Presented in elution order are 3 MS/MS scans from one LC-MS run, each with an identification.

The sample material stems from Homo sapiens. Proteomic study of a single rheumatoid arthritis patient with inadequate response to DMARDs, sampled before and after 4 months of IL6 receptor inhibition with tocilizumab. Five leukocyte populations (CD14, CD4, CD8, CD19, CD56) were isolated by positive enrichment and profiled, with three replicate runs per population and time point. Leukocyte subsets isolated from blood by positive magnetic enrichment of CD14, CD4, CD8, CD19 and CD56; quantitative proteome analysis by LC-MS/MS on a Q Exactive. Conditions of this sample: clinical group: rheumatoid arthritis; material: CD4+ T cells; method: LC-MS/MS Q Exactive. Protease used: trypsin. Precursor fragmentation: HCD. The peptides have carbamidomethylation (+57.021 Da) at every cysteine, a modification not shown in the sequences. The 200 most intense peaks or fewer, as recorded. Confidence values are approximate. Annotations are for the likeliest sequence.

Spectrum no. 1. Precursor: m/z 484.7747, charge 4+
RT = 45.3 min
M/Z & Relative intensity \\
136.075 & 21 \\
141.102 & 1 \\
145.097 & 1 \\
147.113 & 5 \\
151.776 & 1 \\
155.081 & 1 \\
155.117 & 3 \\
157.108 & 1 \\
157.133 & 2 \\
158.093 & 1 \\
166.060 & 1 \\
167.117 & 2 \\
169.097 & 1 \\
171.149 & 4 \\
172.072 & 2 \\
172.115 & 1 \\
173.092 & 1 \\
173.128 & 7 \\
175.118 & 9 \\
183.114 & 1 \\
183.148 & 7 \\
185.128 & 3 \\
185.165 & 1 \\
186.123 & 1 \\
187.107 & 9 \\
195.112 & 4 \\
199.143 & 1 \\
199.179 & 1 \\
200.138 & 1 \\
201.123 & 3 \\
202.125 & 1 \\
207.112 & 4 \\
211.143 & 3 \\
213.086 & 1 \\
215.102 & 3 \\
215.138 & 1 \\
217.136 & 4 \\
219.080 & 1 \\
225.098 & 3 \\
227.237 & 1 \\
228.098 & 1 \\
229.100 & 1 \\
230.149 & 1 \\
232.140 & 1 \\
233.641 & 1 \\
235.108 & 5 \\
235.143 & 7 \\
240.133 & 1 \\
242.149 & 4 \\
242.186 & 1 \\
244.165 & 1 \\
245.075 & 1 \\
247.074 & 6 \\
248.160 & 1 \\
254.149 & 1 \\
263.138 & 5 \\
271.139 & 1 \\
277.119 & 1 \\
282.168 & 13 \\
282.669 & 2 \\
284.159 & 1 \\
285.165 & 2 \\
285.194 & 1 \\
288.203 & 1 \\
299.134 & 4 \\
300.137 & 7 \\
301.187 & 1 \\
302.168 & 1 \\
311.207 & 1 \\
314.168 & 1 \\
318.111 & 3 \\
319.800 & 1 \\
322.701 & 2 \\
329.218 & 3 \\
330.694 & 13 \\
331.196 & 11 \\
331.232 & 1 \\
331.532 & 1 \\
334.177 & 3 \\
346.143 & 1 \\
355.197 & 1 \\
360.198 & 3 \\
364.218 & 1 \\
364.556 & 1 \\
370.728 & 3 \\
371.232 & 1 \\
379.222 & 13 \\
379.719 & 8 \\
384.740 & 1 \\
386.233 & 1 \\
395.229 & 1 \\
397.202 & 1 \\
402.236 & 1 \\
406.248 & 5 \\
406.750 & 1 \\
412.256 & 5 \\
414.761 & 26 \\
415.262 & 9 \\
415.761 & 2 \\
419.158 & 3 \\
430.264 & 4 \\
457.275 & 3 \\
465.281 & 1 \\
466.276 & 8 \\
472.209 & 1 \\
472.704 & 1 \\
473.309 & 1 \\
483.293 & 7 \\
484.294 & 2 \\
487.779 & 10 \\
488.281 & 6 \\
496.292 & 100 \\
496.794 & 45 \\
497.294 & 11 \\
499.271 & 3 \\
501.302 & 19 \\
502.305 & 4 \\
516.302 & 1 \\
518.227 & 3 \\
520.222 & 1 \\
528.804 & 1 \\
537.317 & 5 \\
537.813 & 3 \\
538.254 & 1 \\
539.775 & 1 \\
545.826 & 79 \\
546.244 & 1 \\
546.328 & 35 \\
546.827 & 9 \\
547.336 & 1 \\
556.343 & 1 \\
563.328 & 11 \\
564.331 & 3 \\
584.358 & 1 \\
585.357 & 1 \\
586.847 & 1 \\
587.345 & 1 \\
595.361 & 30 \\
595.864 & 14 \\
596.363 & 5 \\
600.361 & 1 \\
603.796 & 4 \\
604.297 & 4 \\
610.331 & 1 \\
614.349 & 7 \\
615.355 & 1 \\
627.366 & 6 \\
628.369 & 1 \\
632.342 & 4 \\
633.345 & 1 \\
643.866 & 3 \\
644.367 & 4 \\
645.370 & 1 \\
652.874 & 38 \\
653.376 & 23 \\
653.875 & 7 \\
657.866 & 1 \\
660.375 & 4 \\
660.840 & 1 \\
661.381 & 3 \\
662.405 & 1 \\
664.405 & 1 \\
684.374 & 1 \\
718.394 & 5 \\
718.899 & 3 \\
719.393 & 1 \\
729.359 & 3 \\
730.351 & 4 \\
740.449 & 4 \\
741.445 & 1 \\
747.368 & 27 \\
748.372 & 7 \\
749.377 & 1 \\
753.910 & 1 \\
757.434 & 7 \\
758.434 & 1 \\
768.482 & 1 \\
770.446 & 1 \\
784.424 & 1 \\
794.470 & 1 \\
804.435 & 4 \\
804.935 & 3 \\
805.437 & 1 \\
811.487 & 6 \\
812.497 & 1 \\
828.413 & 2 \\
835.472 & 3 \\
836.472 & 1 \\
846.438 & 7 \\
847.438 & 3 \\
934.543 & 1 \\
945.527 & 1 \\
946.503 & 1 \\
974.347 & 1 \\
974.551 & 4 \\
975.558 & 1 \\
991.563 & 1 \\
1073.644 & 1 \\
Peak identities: 496.292 (y8++); 545.826 (y9++); 496.794 (y8++ 13C); 652.874 (y11++); 546.328 (y9++ 13C); 595.361 (y10++); 747.368 (b7); 414.761 (y7++); 653.376 (y11++ 13C); 136.075 (immonium Y); 501.302 (b5); 595.864 (y10++ 13C); 497.294 (y8++ 13C2); 487.779 (y8-NH3++); 546.827 (y9++ 13C2); 175.118 (y1); 187.107 (int. DV-CO); 415.262 (y7++ 13C); 235.143 (int. VY-CO); 748.372 (b7 13C); 653.875 (y11++ 13C2); 173.128 (int. TV-CO); 846.438 (b8); 488.281 (y8-NH3++ 13C); 811.487 (y7-NH3); 627.366 (y5-NH3); 247.074 (int. MD); 406.248 (y7-NH3++); 718.394 (y12++); 263.138 (int. VY); 596.363 (y10++ 13C2); 412.256 (b4-H2O); 537.317 (y9-NH3++); 235.108 (int. YA); 740.449 (y6-NH3); 502.305 (b5 13C); 974.551 (y8-NH3); 207.112 (int. YA-CO); 430.264 (b4); 171.149 (int. VV-CO); 804.435 (y14++); 644.367 (y11-H2O++ 13C); 632.342 (b6); 242.149 (b5-H2O++); 360.198 (y3); 185.128 (int. AL); 215.102 (int. DV); 718.899 (y12++ 13C); 329.218 (b3); 370.728 (y6-NH3++); 804.935 (y14++ 13C); 334.177 (int. VYA); 201.123 (int. TV); 318.111 (int. AMD); 419.158 (int. TAMD); 499.271 (y4-NH3); 643.866 (y11-H2O++); 729.359 (b7-H2O); 847.438 (b8 13C); 285.165 (int. RQ); 157.133 (int. AL-CO); 415.761 (y7++ 13C2); 322.701 (y5++); 230.149 (b2); 284.159 (int. TVT-H2O); 406.750 (y7-NH3++ 13C); 145.097 (int. TA-CO); 346.143 (int. MDV); 473.309 (a5); 199.143 (int. VV); 586.847 (y10-NH3++); 587.345 (y10-NH3++ 13C); 749.377 (b7 13C2); 753.910 (y13++); 975.558 (y8-NH3 13C); 628.369 (y5-NH3 13C); 371.232 (y6-NH3++ 13C); 633.345 (b6 13C); 812.497 (y7-NH3 13C); 157.108 (y1-H2O); 311.207 (b3-H2O); 183.114 (int. TV-H2O); 516.302 (y4); 232.140 (y2); 302.168 (int. TVT); 364.218 (y9+++); 805.437 (y14++ 13C2); 158.093 (y1-NH3); 314.168 (int. DVV); 173.092 (int. TA); 155.081 (int. TA-H2O); 242.186 (int. LK); 364.556 (y9+++ 13C); 741.445 (y6-NH3 13C); 219.080 (int. MD-CO); 202.125 (int. TV 13C)
Best candidate: KTVTAMDVVYALKRQGR
P(correct): 0.99
Other possibilities: none
Error: -1.4 ppm
Residues whose order the peaks leave open: K1-T2, A11-L12

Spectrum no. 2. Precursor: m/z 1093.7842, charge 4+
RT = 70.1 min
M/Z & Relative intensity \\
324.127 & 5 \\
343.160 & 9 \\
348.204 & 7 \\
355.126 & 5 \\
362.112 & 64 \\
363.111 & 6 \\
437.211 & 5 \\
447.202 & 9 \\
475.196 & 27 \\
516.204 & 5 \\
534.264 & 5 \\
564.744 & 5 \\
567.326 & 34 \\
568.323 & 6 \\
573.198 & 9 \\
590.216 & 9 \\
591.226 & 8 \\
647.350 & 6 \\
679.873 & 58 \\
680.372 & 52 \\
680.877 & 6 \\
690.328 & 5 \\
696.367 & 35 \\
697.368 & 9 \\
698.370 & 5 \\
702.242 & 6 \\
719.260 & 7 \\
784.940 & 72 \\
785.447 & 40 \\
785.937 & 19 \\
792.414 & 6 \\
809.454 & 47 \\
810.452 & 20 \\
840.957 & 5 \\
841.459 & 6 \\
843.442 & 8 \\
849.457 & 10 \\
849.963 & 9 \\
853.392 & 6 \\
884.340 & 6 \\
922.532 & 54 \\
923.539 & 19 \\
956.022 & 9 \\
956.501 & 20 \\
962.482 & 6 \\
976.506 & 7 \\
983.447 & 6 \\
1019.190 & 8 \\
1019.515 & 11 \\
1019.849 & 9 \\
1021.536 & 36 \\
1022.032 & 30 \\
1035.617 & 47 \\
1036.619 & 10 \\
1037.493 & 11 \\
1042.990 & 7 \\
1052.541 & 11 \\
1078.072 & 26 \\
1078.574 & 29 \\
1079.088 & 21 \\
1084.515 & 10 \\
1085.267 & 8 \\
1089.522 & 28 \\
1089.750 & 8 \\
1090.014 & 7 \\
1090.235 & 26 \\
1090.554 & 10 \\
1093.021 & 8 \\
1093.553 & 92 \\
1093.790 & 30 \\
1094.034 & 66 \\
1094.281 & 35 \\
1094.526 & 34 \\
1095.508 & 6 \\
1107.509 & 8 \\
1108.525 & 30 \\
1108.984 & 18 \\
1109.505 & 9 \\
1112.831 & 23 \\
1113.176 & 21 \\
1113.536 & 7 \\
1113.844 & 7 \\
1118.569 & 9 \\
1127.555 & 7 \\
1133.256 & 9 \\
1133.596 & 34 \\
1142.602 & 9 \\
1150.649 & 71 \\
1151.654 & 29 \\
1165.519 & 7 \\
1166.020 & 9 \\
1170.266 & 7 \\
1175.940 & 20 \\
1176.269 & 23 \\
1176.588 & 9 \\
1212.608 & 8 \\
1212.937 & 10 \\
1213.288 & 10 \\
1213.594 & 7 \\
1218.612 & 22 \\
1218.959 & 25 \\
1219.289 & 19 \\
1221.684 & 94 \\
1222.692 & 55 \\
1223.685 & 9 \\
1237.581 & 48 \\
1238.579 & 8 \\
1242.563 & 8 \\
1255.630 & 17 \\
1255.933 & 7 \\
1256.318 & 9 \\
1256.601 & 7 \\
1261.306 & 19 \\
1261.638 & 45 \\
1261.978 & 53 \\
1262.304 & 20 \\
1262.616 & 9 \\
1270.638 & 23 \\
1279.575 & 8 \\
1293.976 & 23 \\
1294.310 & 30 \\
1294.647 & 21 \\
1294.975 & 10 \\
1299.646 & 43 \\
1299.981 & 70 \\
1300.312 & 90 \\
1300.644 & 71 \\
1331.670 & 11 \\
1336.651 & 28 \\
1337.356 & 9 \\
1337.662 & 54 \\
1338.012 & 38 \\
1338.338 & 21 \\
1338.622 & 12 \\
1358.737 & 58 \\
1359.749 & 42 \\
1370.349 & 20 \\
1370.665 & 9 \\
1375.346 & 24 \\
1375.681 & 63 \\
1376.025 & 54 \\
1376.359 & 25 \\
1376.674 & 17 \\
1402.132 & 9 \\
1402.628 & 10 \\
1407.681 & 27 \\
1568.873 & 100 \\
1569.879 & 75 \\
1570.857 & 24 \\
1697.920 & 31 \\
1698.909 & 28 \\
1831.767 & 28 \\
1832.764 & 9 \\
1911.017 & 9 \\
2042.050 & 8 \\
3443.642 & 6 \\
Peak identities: 1568.873 (y13); 1221.684 (y10); 1300.312 (y32+++ 13C2); 1569.879 (y13 13C); 784.940 (y13++); 1150.649 (y9); 1300.644 (y32+++ 13C3); 1299.981 (y32+++ 13C); 362.112 (b3); 1375.681 (y34+++ 13C); 679.873 (y11++); 1358.737 (y11); 1222.692 (y10 13C); 1376.025 (y34+++ 13C2); 922.532 (y7); 1261.978 (y31+++ 13C2); 680.372 (y11++ 13C); 809.454 (y6); 1035.617 (y8); 1261.638 (y31+++ 13C); 1299.646 (y32+++); 1359.749 (y11 13C); 785.447 (y13++ 13C); 1021.536 (y17++); 696.367 (y5); 567.326 (y4); 1133.596 (y19-NH3++); 1697.920 (y14); 1022.032 (y17++ 13C); 1078.574 (y18++ 13C); 1151.654 (y9 13C); 1831.767 (b15); 1698.909 (y14 13C); 475.196 (b4); 1078.072 (y18++); 1376.359 (y34+++ 13C3); 1375.346 (y34+++); 1112.831 (b28+++); 810.452 (y6 13C); 1262.304 (y31+++ 13C3); 1261.306 (y31+++); 923.539 (y7 13C); 1108.984 (b18++); 849.457 (y14++); 1402.628 (b23++ 13C); 1036.619 (y8 13C); 1223.685 (y10 13C2); 573.198 (b5-NH3); 447.202 (a4); 1832.764 (b15 13C); 1337.356 (y33+++); 343.160 (int. NLD); 697.368 (y5 13C); 1166.020 (b19++ 13C); 956.022 (y16++); 1402.132 (b23++); 590.216 (b5); 849.963 (y14++ 13C); 1911.017 (y16); 1279.575 (b21-NH3++); 2042.050 (y17); 1019.190 (y25+++); 1165.519 (b19++); 719.260 (b6); 348.204 (int. PIH); 647.350 (int. PIHADI); 680.877 (y11++ 13C2); 841.459 (y14-NH3++ 13C); 702.242 (b6-NH3); 792.414 (y6-NH3); 840.957 (y14-NH3++); 516.204 (int. ERDD); 698.370 (y5 13C2); 324.127 (int. HAD); 534.264 (int. PIHAD); 437.211 (int. IHAD)
Best candidate: SCNLDEQQELVERDDEKQLMNVEPIHADILLETYKR with an M+1 precursor
P(correct): 0.90
Other possibilities: none
Residues whose order the peaks leave open: S1-C2, Q7-V11, E12-D15, E16-Q18, N21-V22, P24-I25, T33-R36

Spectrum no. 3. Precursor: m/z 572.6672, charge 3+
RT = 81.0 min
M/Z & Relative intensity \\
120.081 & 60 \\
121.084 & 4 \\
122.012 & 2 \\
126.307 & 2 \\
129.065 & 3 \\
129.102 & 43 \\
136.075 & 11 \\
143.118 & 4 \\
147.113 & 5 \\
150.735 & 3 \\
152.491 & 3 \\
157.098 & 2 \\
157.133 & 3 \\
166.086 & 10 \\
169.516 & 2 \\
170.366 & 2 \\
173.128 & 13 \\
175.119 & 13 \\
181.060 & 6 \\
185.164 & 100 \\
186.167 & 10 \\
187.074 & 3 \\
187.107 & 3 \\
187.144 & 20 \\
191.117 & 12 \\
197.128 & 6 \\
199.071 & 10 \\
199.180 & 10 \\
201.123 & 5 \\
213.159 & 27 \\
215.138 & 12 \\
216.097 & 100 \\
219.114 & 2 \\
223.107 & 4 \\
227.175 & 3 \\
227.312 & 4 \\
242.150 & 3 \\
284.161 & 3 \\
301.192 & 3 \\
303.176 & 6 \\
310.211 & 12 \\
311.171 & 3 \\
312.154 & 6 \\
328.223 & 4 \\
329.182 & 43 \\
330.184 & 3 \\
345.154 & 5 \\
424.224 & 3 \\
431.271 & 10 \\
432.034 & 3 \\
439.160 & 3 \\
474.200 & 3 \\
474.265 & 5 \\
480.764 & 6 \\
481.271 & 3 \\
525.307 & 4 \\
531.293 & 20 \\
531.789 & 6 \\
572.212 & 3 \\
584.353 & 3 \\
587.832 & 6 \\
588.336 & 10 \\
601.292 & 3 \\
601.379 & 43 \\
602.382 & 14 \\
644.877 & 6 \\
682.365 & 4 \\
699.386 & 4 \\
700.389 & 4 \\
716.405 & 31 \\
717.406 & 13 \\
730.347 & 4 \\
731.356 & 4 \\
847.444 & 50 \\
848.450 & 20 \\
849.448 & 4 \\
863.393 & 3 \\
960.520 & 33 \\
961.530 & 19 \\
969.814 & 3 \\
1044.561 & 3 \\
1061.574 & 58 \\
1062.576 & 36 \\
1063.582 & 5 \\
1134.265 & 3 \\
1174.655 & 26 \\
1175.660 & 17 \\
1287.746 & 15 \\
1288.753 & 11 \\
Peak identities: 216.097 (int. SQ); 185.164 (a2); 1061.574 (y9); 847.444 (y7); 601.379 (y5); 329.182 (int. SQL); 1062.576 (y9 13C); 960.520 (y8); 716.405 (y6); 213.159 (b2); 1174.655 (y10); 531.293 (y9++); 848.450 (y7 13C); 187.144 (int. LT-CO); 961.530 (y8 13C); 1175.660 (y10 13C); 1287.746 (y11); 602.382 (y5 13C); 717.406 (y6 13C); 175.119 (y1); 215.138 (int. LT); 310.211 (int. LLT-H2O); 1288.753 (y11 13C); 588.336 (y10++ 13C); 431.271 (y3); 199.180 (int. LL-CO); 186.167 (a2 13C); 303.176 (y2); 197.128 (int. LT-H2O); 587.832 (y10++); 480.764 (y8++); 1063.582 (y9 13C2); 699.386 (y6-NH3); 700.389 (y6-NH3 13C); 328.223 (int. LLT); 849.448 (y7 13C2); 481.271 (y8++ 13C); 227.175 (int. LL); 1044.561 (y9-NH3); 187.107 (int. VS); 424.224 (y7++); 311.171 (int. SQL-H2O); 330.184 (int. SQL 13C); 584.353 (y5-NH3); 242.150 (int. QL); 301.192 (y5++)
Best candidate: IVSQLLTLMDGLKQR with an M+1 precursor
P(correct): 0.90
Other possibilities: none
Residues whose order the peaks leave open: I1-V2, S3-Q4, G11-L12